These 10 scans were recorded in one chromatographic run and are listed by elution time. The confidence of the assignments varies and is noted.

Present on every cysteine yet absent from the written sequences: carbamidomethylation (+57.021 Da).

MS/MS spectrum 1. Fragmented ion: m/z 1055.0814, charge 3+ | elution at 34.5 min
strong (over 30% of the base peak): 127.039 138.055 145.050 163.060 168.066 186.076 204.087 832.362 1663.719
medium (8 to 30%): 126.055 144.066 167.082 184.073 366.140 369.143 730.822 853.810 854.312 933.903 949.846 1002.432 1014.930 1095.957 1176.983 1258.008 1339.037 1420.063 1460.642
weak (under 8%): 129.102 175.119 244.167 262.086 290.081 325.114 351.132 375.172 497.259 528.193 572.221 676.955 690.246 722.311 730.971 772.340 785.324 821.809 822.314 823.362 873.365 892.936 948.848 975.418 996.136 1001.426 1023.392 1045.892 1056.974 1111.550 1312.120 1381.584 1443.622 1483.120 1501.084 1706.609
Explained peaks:
| m/z | ion |
|---|---|
| 175.119 | y1 |
| 497.259 | y4 |
| 873.365 | y7 |
| 262.086 | b2 |
| 375.172 | b3 |
| 138.055 | HexNAc fragment oxonium |
| 144.066 | HexNAc fragment oxonium |
| 168.066 | HexNAc-2H2O oxonium |
| 186.076 | HexNAc-H2O oxonium |
| 204.087 | HexNAc oxonium |
| 366.140 | HexHexNAc oxonium |
| 528.193 | Hex2HexNAc oxonium |
| 676.955 | Y3^3 |
| 730.822 | Y0^2 |
| 730.971 | Y4^3 |
| 832.362 | Y1^2 |
| 933.903 | Y2^2 |
| 1014.930 | Y3^2 |
| 1095.957 | Y4^2 |
| 1176.983 | Y5^2 |
| 1460.642 | Y0 |
| 1663.719 | Y1 |
Peptide: TCIVN(HexNAc2Hex8)CTDGQHR, strong, 90%
Precursor error: +3.6 ppm; Bonds covered: 5 of 11; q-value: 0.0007; Measured neutral mass: 3162.222 Da

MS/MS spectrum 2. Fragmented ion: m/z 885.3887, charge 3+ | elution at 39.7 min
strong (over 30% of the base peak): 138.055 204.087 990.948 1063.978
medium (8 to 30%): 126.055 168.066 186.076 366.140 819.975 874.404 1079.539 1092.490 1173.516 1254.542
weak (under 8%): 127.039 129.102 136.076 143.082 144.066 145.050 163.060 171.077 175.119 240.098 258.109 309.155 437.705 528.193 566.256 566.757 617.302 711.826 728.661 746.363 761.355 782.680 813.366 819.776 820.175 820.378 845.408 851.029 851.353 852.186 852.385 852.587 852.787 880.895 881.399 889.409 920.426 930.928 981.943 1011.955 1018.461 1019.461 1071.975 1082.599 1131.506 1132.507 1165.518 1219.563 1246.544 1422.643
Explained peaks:
| m/z | ion |
|---|---|
| 175.119 | y1 |
| 746.363 | y6 |
| 920.426 | y8 |
| 1092.490 | y10 |
| 852.385 | y15-NH3^2 |
| 138.055 | HexNAc fragment oxonium |
| 144.066 | HexNAc fragment oxonium |
| 168.066 | HexNAc-2H2O oxonium |
| 186.076 | HexNAc-H2O oxonium |
| 204.087 | HexNAc oxonium |
| 366.140 | HexHexNAc oxonium |
| 528.193 | Hex2HexNAc oxonium |
| 728.661 | Y2^3 |
| 782.680 | Y3^3 |
| 889.409 | Y0^2 |
| 990.948 | Y1^2 |
| 1063.978 | Y1+Fuc^2 |
| 1165.518 | Y2+Fuc^2 |
| 1173.516 | Y3^2 |
| 1254.542 | Y4^2 |
Peptide: GCRPTNATSSPLCSNR plus an N-glycan near 876 Da; its composition is open, strong, 90%
Measured neutral mass: 2653.144 Da

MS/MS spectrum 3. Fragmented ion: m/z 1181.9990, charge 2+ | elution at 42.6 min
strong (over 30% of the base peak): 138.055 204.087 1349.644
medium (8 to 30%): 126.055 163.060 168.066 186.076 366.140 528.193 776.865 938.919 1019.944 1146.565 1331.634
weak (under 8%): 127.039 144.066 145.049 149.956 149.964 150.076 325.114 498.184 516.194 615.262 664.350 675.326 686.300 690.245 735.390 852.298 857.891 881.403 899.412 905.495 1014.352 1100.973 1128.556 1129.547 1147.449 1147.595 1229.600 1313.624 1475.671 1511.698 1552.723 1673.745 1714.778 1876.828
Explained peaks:
| m/z | ion |
|---|---|
| 516.194 | b5 |
| 615.262 | b6 |
| 686.300 | b7 |
| 899.412 | b9 |
| 498.184 | b5-H2O |
| 881.403 | b9-H2O |
| 138.055 | HexNAc fragment oxonium |
| 144.066 | HexNAc fragment oxonium |
| 168.066 | HexNAc-2H2O oxonium |
| 186.076 | HexNAc-H2O oxonium |
| 204.087 | HexNAc oxonium |
| 366.140 | HexHexNAc oxonium |
| 528.193 | Hex2HexNAc oxonium |
| 675.326 | Y1^2 |
| 776.865 | Y2^2 |
| 857.891 | Y3^2 |
| 938.919 | Y4^2 |
| 1019.944 | Y5^2 |
| 1146.565 | Y0 |
| 1349.644 | Y1 |
| 1552.723 | Y2 |
| 1714.778 | Y3 |
| 1876.828 | Y4 |
Peptide: EAEDAVAN(HexNAc2Hex5)VTK, strong, 90%
Precursor error: +1.8 ppm; Bonds covered: 4 of 10; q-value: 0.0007; Source protein: Laminin subunit alpha (A0A8R2LYW9); Measured neutral mass: 2361.983 Da

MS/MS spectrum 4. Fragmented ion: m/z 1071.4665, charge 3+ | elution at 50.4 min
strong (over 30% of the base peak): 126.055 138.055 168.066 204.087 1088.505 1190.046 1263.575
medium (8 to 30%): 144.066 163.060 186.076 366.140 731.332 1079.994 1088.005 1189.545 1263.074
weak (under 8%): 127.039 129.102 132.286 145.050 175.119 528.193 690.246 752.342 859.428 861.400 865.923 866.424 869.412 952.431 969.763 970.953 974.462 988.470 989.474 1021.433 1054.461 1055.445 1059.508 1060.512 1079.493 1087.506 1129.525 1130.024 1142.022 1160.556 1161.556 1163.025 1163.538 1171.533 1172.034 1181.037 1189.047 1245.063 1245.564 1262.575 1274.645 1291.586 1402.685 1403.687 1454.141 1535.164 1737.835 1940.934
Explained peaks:
| m/z | ion |
|---|---|
| 175.119 | y1 |
| 731.332 | y6 |
| 859.428 | y7 |
| 988.470 | y8 |
| 1059.508 | y9 |
| 1160.556 | y10 |
| 1402.685 | y12 |
| 138.055 | HexNAc fragment oxonium |
| 144.066 | HexNAc fragment oxonium |
| 168.066 | HexNAc-2H2O oxonium |
| 186.076 | HexNAc-H2O oxonium |
| 204.087 | HexNAc oxonium |
| 366.140 | HexHexNAc oxonium |
| 528.193 | Hex2HexNAc oxonium |
| 1087.506 | Y0^2 |
| 1189.047 | Y1^2 |
| 989.474 | y8 iso1 |
| 1060.512 | y9 iso1 |
Peptide: N(HexNAc2Hex3Fuc1)NTDNNVELTAEKPSENER, strong, 90%
Precursor error: +4.4 ppm; Bonds covered: 7 of 18; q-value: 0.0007; Measured neutral mass: 3211.378 Da

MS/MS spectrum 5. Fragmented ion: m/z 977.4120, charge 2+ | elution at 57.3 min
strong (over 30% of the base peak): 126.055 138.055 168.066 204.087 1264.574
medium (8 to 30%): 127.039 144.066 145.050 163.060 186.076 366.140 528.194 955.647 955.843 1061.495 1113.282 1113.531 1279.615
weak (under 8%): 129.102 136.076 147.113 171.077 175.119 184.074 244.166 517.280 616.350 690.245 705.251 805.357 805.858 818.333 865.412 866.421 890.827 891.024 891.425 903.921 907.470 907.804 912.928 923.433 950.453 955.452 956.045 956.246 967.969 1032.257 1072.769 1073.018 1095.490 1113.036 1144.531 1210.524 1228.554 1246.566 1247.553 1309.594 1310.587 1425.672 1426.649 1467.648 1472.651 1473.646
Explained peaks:
| m/z | ion |
|---|---|
| 147.113 | y1 |
| 244.166 | y2 |
| 517.280 | y4 |
| 616.350 | y5 |
| 705.251 | b6 |
| 818.333 | b7 |
| 129.102 | y1-H2O |
| 138.055 | HexNAc fragment oxonium |
| 144.066 | HexNAc fragment oxonium |
| 168.066 | HexNAc-2H2O oxonium |
| 186.076 | HexNAc-H2O oxonium |
| 204.087 | HexNAc oxonium |
| 366.140 | HexHexNAc oxonium |
| 528.194 | Hex2HexNAc oxonium |
| 1061.495 | Y0 |
| 1264.574 | Y1 |
| 1467.648 | Y2 |
Peptide: N(HexNAc2Hex3)DTDVCIPK, strong, 90%
Precursor error: +3.2 ppm; Bonds covered: 5 of 8; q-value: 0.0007; Source protein: Zonadhesin-like (A0A8R2R4Q9); Measured neutral mass: 1952.809 Da

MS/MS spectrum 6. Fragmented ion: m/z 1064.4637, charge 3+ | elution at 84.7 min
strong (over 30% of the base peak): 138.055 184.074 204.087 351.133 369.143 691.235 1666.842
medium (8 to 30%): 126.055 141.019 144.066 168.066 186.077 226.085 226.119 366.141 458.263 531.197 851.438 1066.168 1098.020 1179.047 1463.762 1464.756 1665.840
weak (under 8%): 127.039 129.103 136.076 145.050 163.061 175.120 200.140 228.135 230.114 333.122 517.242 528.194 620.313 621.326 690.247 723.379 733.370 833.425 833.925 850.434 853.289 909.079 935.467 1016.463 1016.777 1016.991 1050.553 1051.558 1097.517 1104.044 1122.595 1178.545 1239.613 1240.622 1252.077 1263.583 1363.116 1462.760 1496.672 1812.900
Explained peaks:
| m/z | ion |
|---|---|
| 458.263 | y4 |
| 621.326 | y5 |
| 850.434 | y7 |
| 1050.553 | y9 |
| 228.135 | b2 |
| 129.103 | y1-H2O |
| 200.140 | a2 |
| 138.055 | HexNAc fragment oxonium |
| 144.066 | HexNAc fragment oxonium |
| 168.066 | HexNAc-2H2O oxonium |
| 186.077 | HexNAc-H2O oxonium |
| 204.087 | HexNAc oxonium |
| 366.141 | HexHexNAc oxonium |
| 528.194 | Hex2HexNAc oxonium |
| 833.425 | Y1^2 |
| 1462.760 | Y0 |
| 1665.840 | Y1 |
| 136.076 | Imm-Y |
| 833.925 | Y1^2 iso1 |
| 851.438 | y7 iso1 |
| 1051.558 | y9 iso1 |
| 1463.762 | Y0 iso1 |
| 1464.756 | Y0 iso2 |
| 1666.842 | Y1 iso1 |
Peptide: NLN(HexNAc3Hex6Fuc1)ASITQYPVDK via the M+1 peak, strong, 90%
Bonds covered: 5 of 12; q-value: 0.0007; Source protein: Tetraspanin (693101, Q2F5V7); Measured neutral mass: 3190.369 Da (M+1 peak)

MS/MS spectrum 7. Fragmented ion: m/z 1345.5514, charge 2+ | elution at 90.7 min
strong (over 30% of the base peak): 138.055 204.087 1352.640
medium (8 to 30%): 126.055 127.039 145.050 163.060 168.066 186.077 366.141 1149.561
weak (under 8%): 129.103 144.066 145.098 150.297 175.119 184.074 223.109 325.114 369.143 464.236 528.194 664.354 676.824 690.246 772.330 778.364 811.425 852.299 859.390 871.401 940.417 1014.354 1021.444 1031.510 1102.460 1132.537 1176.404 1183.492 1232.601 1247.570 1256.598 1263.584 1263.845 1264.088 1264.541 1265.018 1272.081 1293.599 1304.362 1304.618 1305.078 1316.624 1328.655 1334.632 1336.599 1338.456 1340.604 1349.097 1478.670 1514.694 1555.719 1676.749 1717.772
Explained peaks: none
Peptide: unknown
Measured neutral mass: 2689.088 Da

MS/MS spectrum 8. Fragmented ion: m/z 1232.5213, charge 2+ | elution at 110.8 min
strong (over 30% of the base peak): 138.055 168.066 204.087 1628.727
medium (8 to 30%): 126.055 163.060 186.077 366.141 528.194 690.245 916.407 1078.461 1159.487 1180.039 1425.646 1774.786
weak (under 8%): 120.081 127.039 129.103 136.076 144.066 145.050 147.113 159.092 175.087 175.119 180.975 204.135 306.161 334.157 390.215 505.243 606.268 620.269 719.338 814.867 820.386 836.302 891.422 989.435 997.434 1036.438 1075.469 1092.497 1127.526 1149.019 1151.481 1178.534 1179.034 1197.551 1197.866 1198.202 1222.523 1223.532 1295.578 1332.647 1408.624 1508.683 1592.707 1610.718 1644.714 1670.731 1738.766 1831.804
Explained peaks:
| m/z | ion |
|---|---|
| 147.113 | y1 |
| 204.135 | y2 |
| 390.215 | y3 |
| 505.243 | y4 |
| 620.269 | y5 |
| 719.338 | y6 |
| 820.386 | y7 |
| 891.422 | y8 |
| 1092.497 | y10 |
| 334.157 | b2 |
| 606.268 | b5 |
| 1036.438 | b9 |
| 1222.523 | b10 |
| 129.103 | y1-H2O |
| 1075.469 | y10-NH3 |
| 306.161 | a2 |
| 138.055 | HexNAc fragment oxonium |
| 144.066 | HexNAc fragment oxonium |
| 168.066 | HexNAc-2H2O oxonium |
| 186.077 | HexNAc-H2O oxonium |
| 204.087 | HexNAc oxonium |
| 366.141 | HexHexNAc oxonium |
| 528.194 | Hex2HexNAc oxonium |
| 814.867 | Y1^2 |
| 916.407 | Y2^2 |
| 989.435 | Y2+Fuc^2 |
| 997.434 | Y3^2 |
| 1078.461 | Y4^2 |
| 1159.487 | Y5^2 |
| 1425.646 | Y0 |
| 1628.727 | Y1 |
| 1774.786 | Y1+Fuc |
| 1831.804 | Y2 |
| 120.081 | Imm-F |
| 159.092 | Imm-W |
| 1223.532 | b10 iso1 |
Peptide: FWSN(HexNAc2Hex3Fuc1)ATVDDWGK, strong, 90%
Precursor error: +6.8 ppm; Bonds covered: 9 of 11; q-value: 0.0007; Measured neutral mass: 2463.028 Da

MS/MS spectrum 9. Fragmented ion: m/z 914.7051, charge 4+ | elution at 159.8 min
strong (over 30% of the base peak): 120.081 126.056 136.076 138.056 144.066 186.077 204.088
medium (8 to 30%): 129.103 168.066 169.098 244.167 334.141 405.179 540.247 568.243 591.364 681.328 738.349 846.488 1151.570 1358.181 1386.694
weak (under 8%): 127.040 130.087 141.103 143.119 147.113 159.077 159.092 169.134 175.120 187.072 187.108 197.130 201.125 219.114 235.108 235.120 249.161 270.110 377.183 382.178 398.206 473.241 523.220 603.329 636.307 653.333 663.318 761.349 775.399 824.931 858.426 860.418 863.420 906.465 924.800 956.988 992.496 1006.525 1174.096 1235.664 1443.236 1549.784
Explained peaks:
| m/z | ion |
|---|---|
| 147.113 | y1 |
| 244.167 | y2 |
| 591.364 | y5 |
| 846.488 | y8 |
| 1235.664 | y12 |
| 1549.784 | y15 |
| 775.399 | y15^2 |
| 824.931 | y16^2 |
| 906.465 | y17^2 |
| 956.988 | y18^2 |
| 1006.525 | y19^2 |
| 1174.096 | y22^2 |
| 1358.181 | y26^2 |
| 1386.694 | y27^2 |
| 924.800 | y27^3 |
| 1443.236 | y28^2 |
| 187.072 | b2 |
| 334.141 | b3 |
| 405.179 | b4 |
| 568.243 | b5 |
| 681.328 | b6 |
| 738.349 | b7 |
| 129.103 | y1-H2O |
| 130.087 | y1-NH3 |
| 663.318 | b6-H2O |
| 159.077 | a2 |
| 377.183 | a4 |
| 540.247 | a5 |
| 653.333 | a6 |
| 138.056 | HexNAc fragment oxonium |
| 144.066 | HexNAc fragment oxonium |
| 168.066 | HexNAc-2H2O oxonium |
| 186.077 | HexNAc-H2O oxonium |
| 204.088 | HexNAc oxonium |
| 1151.570 | Y0^3 |
| 141.103 | internal AP-CO |
| 169.098 | internal AP |
| 201.125 | internal VT |
| 219.114 | internal FA |
| 235.108 | internal AY |
| 235.120 | internal PH |
| 270.110 | internal GPD |
| 382.178 | internal FAY |
| 603.329 | internal PSAPHI |
| 120.081 | Imm-F |
| 136.076 | Imm-Y |
Peptide: GEFAYIGPDGVTYAVTYVANEGGFQPSAPHIPK with O-linked sugar of composition HexNAc1 (+203.079 Da) (unlocalised), strong, 90%
Measured neutral mass: 3654.791 Da

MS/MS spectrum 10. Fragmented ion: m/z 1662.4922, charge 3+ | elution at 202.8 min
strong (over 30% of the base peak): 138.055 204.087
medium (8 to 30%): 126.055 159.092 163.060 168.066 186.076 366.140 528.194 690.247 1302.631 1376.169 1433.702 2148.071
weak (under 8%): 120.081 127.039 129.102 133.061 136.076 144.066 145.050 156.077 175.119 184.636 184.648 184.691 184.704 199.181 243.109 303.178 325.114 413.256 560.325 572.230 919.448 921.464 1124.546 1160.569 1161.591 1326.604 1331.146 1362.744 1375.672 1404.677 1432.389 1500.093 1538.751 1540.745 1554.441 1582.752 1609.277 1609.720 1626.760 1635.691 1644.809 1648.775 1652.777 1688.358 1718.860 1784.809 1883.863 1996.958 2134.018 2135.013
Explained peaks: none
Peptide: no peptide assigned
Measured neutral mass: 4984.455 Da

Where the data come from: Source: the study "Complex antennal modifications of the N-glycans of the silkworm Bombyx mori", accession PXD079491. This sample is of Bombyx mori origin. Sample conditions: extract: HILIC glycopeptide enrichment, trypsin in-solution digest. Enzyme: trypsin. The spectra come from Q Exactive HF, and fragmentation was by HCD.